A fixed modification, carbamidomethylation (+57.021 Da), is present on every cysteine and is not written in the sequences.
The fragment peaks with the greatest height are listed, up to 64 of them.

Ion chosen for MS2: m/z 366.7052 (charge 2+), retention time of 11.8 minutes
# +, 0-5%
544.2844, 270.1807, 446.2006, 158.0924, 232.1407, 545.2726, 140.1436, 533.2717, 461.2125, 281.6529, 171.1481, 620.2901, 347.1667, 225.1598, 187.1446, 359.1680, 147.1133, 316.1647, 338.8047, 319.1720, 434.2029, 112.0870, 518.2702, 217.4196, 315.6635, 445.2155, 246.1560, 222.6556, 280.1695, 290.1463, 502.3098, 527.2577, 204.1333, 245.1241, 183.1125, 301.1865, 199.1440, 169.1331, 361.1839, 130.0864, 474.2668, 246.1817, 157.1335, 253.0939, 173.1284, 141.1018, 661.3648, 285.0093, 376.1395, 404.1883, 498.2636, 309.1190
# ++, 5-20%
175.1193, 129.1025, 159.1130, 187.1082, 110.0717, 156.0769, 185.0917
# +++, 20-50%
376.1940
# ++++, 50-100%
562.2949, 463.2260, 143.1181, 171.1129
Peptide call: AVVSGGSR
Est. probability: 99%
Modifications: none
Chemical formula: C29H53N11O11
Theoretical neutral mass: 731.3926 Da
Share of listed intensity explained: 78%
Organism: Homo sapiens
Peptide ends: one end was not made by the enzyme
Order not shown by the fragments: G6-S7
Peaks accounted for: 562.2949 = y6, 463.2260 = y5, 143.1181 = a2, 171.1129 = b2, 376.1940 = y4, 175.1193 = y1, 159.1130 = internal-VS-CO, 187.1082 = internal-VS, 544.2844 = y6-H2O, 270.1807 = b3, 446.2006 = y5-NH3, 158.0924 = y1-NH3, 545.2726 = y6-NH3, 281.6529 = y6^2, 171.1481 = internal-VV-CO, 359.1680 = y4-NH3, 319.1720 = y3, 112.0870 = imm. R-NH3, 445.2155 = y5-H2O, 245.1241 = y2-NH3, 199.1440 = internal-VV, 661.3648 = y7

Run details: The sample was obtained from Homo sapiens. enzyme=trypsin. Acquired on Q Exactive with HCD.